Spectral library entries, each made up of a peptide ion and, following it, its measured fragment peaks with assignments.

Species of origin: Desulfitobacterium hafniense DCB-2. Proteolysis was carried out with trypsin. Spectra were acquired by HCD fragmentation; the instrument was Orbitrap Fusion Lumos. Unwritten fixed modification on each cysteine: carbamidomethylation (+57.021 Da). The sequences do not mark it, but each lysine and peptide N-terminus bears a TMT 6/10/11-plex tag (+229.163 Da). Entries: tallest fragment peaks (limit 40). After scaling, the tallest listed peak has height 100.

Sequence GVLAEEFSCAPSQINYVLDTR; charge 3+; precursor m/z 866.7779
102.055 10 immonium E
120.081 65 immonium F
133.043 9 immonium C(cam)
158.093 6 y1-NH3
175.119 11 y1
178.249 17
178.256 24
202.119 6
230.171 18 cleaved tag
276.167 86 y2
278.114 7 internal NY
286.120 6
287.192 6 b1
295.141 14 internal PSQ-H2O
313.152 18 internal PSQ
358.266 8 a2
376.277 11
377.183 6 internal NYV
386.262 17 b2
391.195 7 y3
499.346 32 b3
504.279 7 y4
570.383 39 b4
671.430 9 a5
699.425 55 b5
766.411 7 y6
800.474 15 a6
828.468 100 b6
880.453 21 y7
975.535 16 b7
993.537 18 y8
1034.572 8 a8
1044.555 10 b8-H2O
1062.569 13 b8
1131.590 6
1194.604 7 a9
1208.628 16 y10
1222.600 8 b9
1293.636 7 b10
1305.679 47 y11
Reliability: 0.99

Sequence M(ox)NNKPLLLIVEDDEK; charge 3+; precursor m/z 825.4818
110.072 11
178.250 71
178.256 47
227.177 10
230.171 100 cleaved tag
373.242 11
376.278 38 y1
449.781 16
456.295 10
481.780 10 b4 2+
505.321 52 y2
540.853 40
554.850 58
572.851 10
586.849 10 b6 2+
597.396 35
611.393 74
620.348 47 y3
635.886 10
643.392 21 b7 2+
653.937 12
667.935 67
699.935 19 b8 2+
724.477 19
735.375 28 y4
780.801 17
804.483 29
846.405 10 y5-H2O
864.418 46 y5
898.555 11 b4-CH4SO
922.578 10
963.486 52 y6
1043.034 10
1076.571 39 y7
1078.701 10
1127.153 23
1189.656 18 y8
1221.772 15 b7-CH4SO
1303.741 14
1512.881 20 y11
Reliability: 0.99

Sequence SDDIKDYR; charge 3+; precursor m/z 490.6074
110.072 6
116.071 3
136.076 14 immonium Y
158.093 6 y1-NH3
175.120 20 y1
178.250 9
178.257 4
188.160 2
206.093 5
230.171 19 cleaved tag
321.157 9 y2-NH3
338.184 100 y2
376.277 6
432.231 9 b2
453.210 2 y3
458.799 9
462.280 5 y5 2+
473.295 3 internal KD
509.304 6 b5 2+
520.296 4
530.827 4
547.258 24 b3
566.316 3
566.818 44 b6 2+
586.379 8 internal DIK
656.343 5
656.844 10
658.347 7
660.342 4 b4
701.406 3 internal DDIK
903.462 3
958.480 2
974.502 10
975.500 14
978.510 8
1153.548 2
1155.549 3
1156.547 3
1159.572 2
1161.566 2
Reliability: 0.99

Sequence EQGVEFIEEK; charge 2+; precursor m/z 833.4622
110.072 12
136.076 7
173.150 7
175.120 13
176.160 8
178.251 54
186.154 7
188.160 9
230.171 100 cleaved tag
230.179 7
311.352 6
331.219 24 a1
359.215 25 b1
376.277 30 y1
377.240 6
459.279 6 a2
487.273 24 b2
505.321 25 y2
544.295 24 b3
577.321 8
615.369 13 a4
634.363 17 y3
643.363 21 b4
705.381 12
719.344 24
747.447 12 y4
772.407 41 b5
891.481 8 a6
894.517 14 y5
919.476 30 b6
1023.560 10 y6
1032.561 15 b7
1161.600 11 b8
1179.648 9 y8
1290.647 9 b9
1352.122 6
1508.639 9
1508.785 10
1510.643 13
1511.785 7
Reliability: 0.99

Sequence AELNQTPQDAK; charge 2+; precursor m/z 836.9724
173.150 6
178.250 22
178.256 12
186.153 7
188.166 7
230.171 43 cleaved tag
230.178 31
273.212 7 a1
273.220 8
301.208 13 b1
301.214 10
341.146 12 internal PQD
376.279 21 y1
402.259 18 a2
430.254 60 b2
447.317 68 y2
515.343 11 a3
543.338 27 b3
562.344 18 y3
629.327 10
629.386 7 a4
633.334 7
657.381 37 b4
674.408 21
690.403 7 y4
757.445 22 a5
785.440 46 b5
787.456 100 y5
828.459 10 precursor-NH3 2+
842.462 9
858.494 16 a6
868.479 9 b6-H2O
886.489 33 b6
888.504 20 y6
999.538 8 y7-NH3
1130.607 10 y8
1209.602 7 b9-NH3
1226.628 21 b9
1514.809 15
1518.811 12
Reliability: 0.99

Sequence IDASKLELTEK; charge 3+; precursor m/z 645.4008
188.160 5
230.171 58 cleaved tag
315.261 9 a1
343.256 10 b1
376.278 15 y1
458.284 28 b2
487.310 9 b5 2+
505.321 9 y2
529.321 5 b3
543.853 5 b6 2+
606.369 15 y3
608.374 20 b7 2+
616.354 5 b4
639.732 8 precursor-NH3 3+
664.917 5 b8 2+
665.419 6 b8 2+ 13C
719.454 16 y4
738.960 16 y9 2+
739.461 20 y9 2+ 13C
779.963 5 b10 2+
780.464 8 b10 2+ 13C
788.969 5
789.469 6
796.474 12 y10 2+
796.975 16 y10 2+ 13C
848.497 12 y5
853.016 9
853.517 17
880.028 10
882.030 6
888.535 33
889.036 100
961.582 11 y6
1058.616 5
1319.786 6
1617.934 7
1618.937 12
1620.934 10
1624.954 5
1626.949 6
Reliability: 0.99